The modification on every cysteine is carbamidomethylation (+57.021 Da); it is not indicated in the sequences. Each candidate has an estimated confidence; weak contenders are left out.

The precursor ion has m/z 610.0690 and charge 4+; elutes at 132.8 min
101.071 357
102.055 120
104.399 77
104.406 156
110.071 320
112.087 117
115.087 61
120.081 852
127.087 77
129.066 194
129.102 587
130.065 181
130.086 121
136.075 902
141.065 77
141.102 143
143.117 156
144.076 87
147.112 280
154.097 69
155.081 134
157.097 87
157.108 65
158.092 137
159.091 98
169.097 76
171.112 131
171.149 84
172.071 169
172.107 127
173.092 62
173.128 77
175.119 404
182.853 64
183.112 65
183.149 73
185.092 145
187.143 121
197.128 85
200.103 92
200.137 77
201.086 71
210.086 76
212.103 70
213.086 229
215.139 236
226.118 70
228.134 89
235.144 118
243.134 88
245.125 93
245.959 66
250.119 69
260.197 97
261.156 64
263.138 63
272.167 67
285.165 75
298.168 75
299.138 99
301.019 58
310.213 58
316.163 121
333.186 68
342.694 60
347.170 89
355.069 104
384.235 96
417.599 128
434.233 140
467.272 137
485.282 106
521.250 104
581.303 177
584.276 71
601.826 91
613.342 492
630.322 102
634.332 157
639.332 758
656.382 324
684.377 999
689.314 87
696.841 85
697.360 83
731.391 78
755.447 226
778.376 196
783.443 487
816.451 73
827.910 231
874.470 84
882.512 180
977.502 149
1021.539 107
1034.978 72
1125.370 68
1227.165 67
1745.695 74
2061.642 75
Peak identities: y1 +R (175.119); y3 +AS (333.186); y4 +T (434.233); y5 +F (581.303); y11^2+ (639.332); y12^2+ +D (696.841); y13^2+ +Y (778.376); y14^2+ +V (827.910); b2 +RQ (285.165); b3 +V (384.235); b4 +T (485.282); b5 +Q (613.342); b6 +A (684.377); b6^2+ (342.694); b7 +V (783.443); b8 +V (882.512); y1-H2O (157.108); y1-NH3 (158.092); y2-NH3 (245.125); y3-NH3 (316.163); y11-H2O^2+ (630.322); b4-H2O (467.272); b5-H2O^2+ (298.168); a6 (656.382); a7 (755.447); internal AV-CO (143.117); internal TA-H2O (155.081); internal PS-CO (157.097); internal AV (171.112); internal QA-CO (172.107); internal TA (173.092); internal PS (185.092); internal QA (200.103); internal QV-CO (200.137); internal DP (213.086); internal EL-CO (215.139); internal QV (228.134); internal VY-CO (235.144); internal EL (243.134); internal VY (263.138); internal PSRNE (584.276); internal PSRNEL (697.360); immonium Q (101.071); immonium E (102.055); immonium R-NH3 (112.087); immonium F (120.081); immonium Y (136.075)
Interpretation: RQVTQAVVYDPSRNELFTASR
Confidence: near certain, 99%
Other candidates: -
Molecular formula: C105H169N33O34
Monoisotopic mass: 2436.2510 Da
Precursor error: -1.7 ppm
Explained intensity: 64%
Source protein: Inositol-1-monophosphatase (L490_1502, A0ABR4R913)
Location: 109-129
Protein's organism: Bordetella bronchiseptica
Observed mass: 2436.247 Da
Order taken from the database: R1-Q2, P11-L16, A19-S20

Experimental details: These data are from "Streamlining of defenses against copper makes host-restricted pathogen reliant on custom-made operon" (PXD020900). The sample derives from Bordetella bronchiseptica. Cleavage enzyme: trypsin. Mass spectrometer used: Q Exactive.